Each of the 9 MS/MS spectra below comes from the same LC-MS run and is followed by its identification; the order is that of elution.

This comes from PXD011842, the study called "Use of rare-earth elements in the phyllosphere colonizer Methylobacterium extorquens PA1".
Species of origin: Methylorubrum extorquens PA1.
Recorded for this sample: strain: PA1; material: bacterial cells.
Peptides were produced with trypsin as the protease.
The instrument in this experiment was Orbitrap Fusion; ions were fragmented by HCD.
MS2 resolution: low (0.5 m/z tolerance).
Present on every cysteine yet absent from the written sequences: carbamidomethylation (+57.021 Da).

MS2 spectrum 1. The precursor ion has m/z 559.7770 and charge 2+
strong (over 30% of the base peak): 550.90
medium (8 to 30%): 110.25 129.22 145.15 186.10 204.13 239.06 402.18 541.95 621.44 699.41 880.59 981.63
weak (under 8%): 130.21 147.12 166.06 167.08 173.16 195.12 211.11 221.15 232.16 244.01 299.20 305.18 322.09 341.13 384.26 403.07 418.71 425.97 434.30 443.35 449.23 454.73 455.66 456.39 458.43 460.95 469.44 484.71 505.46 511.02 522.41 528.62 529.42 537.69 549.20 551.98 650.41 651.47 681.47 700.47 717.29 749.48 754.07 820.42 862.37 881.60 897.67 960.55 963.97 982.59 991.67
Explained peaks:
147.12,y1+ +K
204.13,y2+ +G
305.18,y3+ +T
402.18,y4+ +P
549.20,y5+ +F
650.41,y6+ +T
880.59,y8+ +TE
981.63,y9+ +T
239.06,b2+ +HT
717.29,b6+
129.22,y1-H2O+
186.10,y2-H2O+
384.26,y4-H2O+
862.37,y8-H2O+
221.15,b2-H2O+
322.09,b3-H2O+
699.41,b6-H2O+
211.11,a2+
550.90,prec-H2O++
403.07,y4+ isotope
700.47,b6-H2O+ isotope
881.60,y8+ isotope
982.59,y9+ isotope
Candidates, best first:
1) HTTETFPTGK - 0.99
Matched intensity: 59%

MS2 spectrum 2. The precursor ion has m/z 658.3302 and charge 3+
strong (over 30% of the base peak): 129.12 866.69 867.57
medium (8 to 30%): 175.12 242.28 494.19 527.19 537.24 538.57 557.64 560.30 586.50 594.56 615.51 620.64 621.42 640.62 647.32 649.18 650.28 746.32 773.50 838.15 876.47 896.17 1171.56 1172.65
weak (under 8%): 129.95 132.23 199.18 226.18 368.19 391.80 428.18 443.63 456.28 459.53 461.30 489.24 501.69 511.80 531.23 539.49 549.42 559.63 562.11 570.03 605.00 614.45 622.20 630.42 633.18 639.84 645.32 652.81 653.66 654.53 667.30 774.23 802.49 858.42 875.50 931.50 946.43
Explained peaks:
175.12,y1+ +R
489.24,y5+
560.30,y6+ +A
746.32,y8+ +GE
875.50,y9+ +E
946.43,y10+ +A
1171.56,y12+ +PK
586.50,y12++
773.50,y16++
838.15,y17++ +E
866.69,y18++ +G
620.64,y19+++ +K
242.28,b2+ +LK
428.18,b4+ +GE
802.49,b8+
614.45,b12++
557.64,b17+++
1172.65,y12+ isotope
Candidates, best first:
1) LKGETMAAPKAEGEAGEGAR - 0.99
Matched intensity: 39%

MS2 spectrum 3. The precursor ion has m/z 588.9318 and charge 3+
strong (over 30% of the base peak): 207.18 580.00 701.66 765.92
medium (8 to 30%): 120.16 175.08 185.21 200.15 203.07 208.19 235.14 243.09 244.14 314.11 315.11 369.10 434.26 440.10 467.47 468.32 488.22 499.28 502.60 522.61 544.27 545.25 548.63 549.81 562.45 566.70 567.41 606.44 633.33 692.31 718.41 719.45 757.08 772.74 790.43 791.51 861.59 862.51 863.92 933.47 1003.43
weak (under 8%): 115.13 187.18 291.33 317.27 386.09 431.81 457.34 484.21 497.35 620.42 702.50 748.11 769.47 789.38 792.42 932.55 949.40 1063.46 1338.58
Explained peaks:
175.08,y1+ +R
434.26,y4+ +SGD
633.33,y6+ +AQ
317.27,y6++
701.66,y13++
765.92,y14++ +E
235.14,b2+ +SF
932.55,b8+
1003.43,b9+ +A
502.60,b9++
566.70,b10++ +E
544.27,y5-H2O+
545.25,y5-NH3+
692.31,y13-H2O++
757.08,y14-H2O++
207.18,a2+
718.41,a6+
120.16,immonium F
Candidates, best first:
1) SFEPREEGAEAQSGDR - 0.99
Matched intensity: 43%

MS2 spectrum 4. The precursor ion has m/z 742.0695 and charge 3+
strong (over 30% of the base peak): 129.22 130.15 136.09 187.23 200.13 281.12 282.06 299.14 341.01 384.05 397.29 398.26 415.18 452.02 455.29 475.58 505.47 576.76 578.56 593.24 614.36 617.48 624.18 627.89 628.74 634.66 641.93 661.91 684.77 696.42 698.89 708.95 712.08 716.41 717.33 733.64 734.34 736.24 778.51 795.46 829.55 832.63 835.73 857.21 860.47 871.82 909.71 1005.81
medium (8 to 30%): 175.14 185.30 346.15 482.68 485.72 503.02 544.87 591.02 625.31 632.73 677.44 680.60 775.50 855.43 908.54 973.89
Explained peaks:
503.02,y4+
617.48,y5+ +N
716.41,y6+ +V
829.55,y7+ +I
696.42,b7+
795.46,b8+ +V
908.54,b9+ +I
505.47,b10++ +T
641.93,b13++ +TGD
632.73,b13-H2O++
736.24,prec-H2O+++
717.33,y6+ isotope
Candidates, best first:
1) SKGHAQSVITTGDLIVNLDQK - 0.90
Matched intensity: 21%

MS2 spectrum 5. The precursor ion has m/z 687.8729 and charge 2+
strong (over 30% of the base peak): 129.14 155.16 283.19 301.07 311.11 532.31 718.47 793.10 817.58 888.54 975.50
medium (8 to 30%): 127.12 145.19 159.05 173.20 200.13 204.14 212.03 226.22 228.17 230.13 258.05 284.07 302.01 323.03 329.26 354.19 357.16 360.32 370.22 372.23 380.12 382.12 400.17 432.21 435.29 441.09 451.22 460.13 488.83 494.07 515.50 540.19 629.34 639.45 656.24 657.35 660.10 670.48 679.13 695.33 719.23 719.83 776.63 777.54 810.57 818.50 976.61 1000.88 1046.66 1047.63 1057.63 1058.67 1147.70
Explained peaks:
435.29,y3+ +LFR
532.31,y4+ +P
718.47,y6+ +GE
817.58,y7+ +V
888.54,y8+ +A
975.50,y9+ +S
1046.66,y10+ +A
1147.70,y11+ +T
228.17,b3+ +VGA
329.26,b4+ +T
400.17,b5+ +A
311.11,b4-H2O+
382.12,b5-H2O+
540.19,b7-H2O+
639.45,b8-H2O+
129.14,a2+
200.13,a3+
372.23,a5+
679.13,prec-H2O++
818.50,y7+ isotope
976.61,y9+ isotope
Candidates, best first:
1) VGATASAVGEPLFR - 0.99
Matched intensity: 47%

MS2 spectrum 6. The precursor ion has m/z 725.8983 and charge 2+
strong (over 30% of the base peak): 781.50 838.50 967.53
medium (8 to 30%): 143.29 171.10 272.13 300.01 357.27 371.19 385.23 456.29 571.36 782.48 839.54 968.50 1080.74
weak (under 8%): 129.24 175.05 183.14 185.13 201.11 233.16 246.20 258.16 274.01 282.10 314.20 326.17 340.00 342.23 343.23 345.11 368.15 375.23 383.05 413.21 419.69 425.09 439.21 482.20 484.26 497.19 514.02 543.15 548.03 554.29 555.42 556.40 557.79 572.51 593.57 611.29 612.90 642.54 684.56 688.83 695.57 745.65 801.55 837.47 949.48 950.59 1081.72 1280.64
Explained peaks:
175.05,y1+ +R
246.20,y2+ +A
375.23,y3+ +E
571.36,y5+ +PV
684.56,y6+ +L
781.50,y7+ +P
838.50,y8+ +G
967.53,y9+ +E
1080.74,y10+ +L
1280.64,y12+ +EA
171.10,b2+ +VA
300.01,b3+ +E
371.19,b4+ +A
484.26,b5+ +L
357.27,y3-H2O+
554.29,y5-NH3+
282.10,b3-H2O+
143.29,a2+
272.13,a3+
343.23,a4+
456.29,a5+ or y4-H2O+
572.51,y5+ isotope
782.48,y7+ isotope
839.54,y8+ isotope
968.50,y9+ isotope
1081.72,y10+ isotope
Candidates, best first:
1) VAEALEGPLPVEAR - 0.99
Matched intensity: 70%

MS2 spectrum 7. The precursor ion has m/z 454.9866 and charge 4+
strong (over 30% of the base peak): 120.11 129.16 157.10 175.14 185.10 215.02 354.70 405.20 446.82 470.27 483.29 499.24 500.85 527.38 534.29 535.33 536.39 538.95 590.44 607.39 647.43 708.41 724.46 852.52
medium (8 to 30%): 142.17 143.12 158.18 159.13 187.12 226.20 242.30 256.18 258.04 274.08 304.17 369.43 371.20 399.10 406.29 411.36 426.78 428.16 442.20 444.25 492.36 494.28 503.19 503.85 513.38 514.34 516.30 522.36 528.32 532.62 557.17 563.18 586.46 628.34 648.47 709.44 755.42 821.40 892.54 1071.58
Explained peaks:
175.14,y1+ +R
274.08,y2+ +V
405.20,y3+ +M
534.29,y4+ +E
647.43,y5+ +L
226.20,b2+ +KP
500.85,b9++
1071.58,b10+ +A
536.39,b10++
157.10,y1-H2O+
256.18,y2-H2O+
516.30,y4-H2O+
527.38,b10-H2O++
120.11,immonium F
406.29,y3+ isotope
535.33,y4+ isotope
648.47,y5+ isotope
Candidates, best first:
1) KPKDGPDFDAVLEMVR - 0.99
Matched intensity: 36%

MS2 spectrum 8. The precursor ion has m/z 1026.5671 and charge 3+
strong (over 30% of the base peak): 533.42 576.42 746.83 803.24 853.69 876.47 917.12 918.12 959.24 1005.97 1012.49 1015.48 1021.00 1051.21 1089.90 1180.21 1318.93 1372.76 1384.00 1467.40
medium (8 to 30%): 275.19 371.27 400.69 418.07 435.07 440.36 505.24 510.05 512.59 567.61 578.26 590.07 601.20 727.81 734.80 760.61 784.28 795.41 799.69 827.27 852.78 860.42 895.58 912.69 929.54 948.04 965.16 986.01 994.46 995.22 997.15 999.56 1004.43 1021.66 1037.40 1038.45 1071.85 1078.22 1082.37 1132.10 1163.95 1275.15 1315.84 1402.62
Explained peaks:
275.19,y3+ +AGK
505.24,y5+ +TE
1372.76,y14+
1021.66,y20++
1318.93,y25++
576.42,b10++
746.83,b13++ +LLN
803.24,b14++ +I
853.69,b15++ +T
994.46,b18++ +PLA
1402.62,b26++
Candidates, best first:
1) LRGDLPERVDLLNITPLALSGLSETEAGK - 0.90
Matched intensity: 22%

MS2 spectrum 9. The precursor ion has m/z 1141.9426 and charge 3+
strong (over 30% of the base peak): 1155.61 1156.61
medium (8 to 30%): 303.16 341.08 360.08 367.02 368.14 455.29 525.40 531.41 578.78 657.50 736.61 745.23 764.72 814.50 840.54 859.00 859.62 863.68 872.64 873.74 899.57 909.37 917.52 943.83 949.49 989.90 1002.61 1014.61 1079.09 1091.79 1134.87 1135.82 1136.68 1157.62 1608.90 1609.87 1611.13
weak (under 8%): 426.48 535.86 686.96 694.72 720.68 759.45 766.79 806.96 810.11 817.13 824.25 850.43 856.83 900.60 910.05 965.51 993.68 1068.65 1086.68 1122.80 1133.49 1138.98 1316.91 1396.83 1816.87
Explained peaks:
303.16,y3+ +AGR
531.41,y5+ +DL
759.45,y7+ +EV
872.64,y8+ +I
1155.61,y11+ +PDA
1396.83,y13+ +QI
1608.90,y15+ +PD
840.54,y16++ +A
455.29,b5+
965.51,b10+
1316.91,b13+ +HTL
1014.61,b20++
899.57,b18-H2O++
814.50,b16-H2O++ or y23-H2O+++
1156.61,y11+ isotope
1609.87,y15+ isotope
Candidates, best first:
1) (pyro)-QKGGTLNVALHTLSLEVAPDQIPDAIEVDLAGR - 0.90
Matched intensity: 40%